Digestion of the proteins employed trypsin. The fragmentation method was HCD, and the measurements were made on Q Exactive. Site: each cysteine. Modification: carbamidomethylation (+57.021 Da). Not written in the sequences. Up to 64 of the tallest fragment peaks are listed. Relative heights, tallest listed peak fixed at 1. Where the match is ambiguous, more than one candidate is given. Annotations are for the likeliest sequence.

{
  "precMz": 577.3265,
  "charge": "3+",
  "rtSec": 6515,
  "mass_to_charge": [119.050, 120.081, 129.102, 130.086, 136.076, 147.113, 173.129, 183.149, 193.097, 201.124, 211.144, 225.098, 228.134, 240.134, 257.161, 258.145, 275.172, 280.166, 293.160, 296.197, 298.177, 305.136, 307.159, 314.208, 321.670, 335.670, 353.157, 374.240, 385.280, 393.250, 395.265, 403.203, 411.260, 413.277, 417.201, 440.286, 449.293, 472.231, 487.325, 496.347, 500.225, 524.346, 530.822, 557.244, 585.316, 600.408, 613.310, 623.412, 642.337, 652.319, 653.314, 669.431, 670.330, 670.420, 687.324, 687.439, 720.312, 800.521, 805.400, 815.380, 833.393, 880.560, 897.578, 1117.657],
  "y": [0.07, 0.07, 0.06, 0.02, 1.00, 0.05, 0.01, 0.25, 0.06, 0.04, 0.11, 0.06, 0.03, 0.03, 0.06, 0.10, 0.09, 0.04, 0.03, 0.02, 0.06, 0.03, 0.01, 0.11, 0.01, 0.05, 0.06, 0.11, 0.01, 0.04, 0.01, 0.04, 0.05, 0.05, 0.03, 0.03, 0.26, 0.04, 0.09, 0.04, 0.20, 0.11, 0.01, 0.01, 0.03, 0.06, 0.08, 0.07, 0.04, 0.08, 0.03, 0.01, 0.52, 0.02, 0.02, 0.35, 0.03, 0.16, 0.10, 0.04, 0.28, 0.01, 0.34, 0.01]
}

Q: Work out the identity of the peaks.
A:
136.076  imm(Y)
670.330  b6
687.439  y6
897.578  y8
833.393  b7
449.293  y8²⁺
183.149  int(PL-CO)
500.225  b4
800.521  y7
374.240  y3
211.144  int(PL)
524.346  int(PLSLL)
314.208  int(LSL)
805.400  a7
258.145  y2-NH3
487.325  y4
275.172  y2
652.319  b6-H2O
613.310  b5
120.081  imm(F)
623.412  int(PLSLLV)
353.157  b3
225.098  b2
600.408  y5
298.177  int(PLS)
129.102  y1-H2O
257.161  y2-H2O
147.113  y1
335.670  b6²⁺
413.277  int(SLLV)
411.260  int(PLSL)
201.124  int(LS)
642.337  a6
472.231  a4
815.380  b7-H2O
280.166  int(PLS-H2O)
228.134  int(VQ)
417.201  b7²⁺
585.316  a5
440.286  y8-H2O²⁺
670.420  y6-NH3
130.086  y1-NH3
296.197  int(LSL-H2O)
669.431  y6-H2O
1117.657  y10
307.159  b5²⁺
173.129  int(LS-CO)
530.822  y9²⁺

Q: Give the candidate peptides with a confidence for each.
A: HSQFIGYPLSLLVQK, probability 99%

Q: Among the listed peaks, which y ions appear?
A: y1, y2, y3, y4, y5, y6, y7, y8, y9 and y10.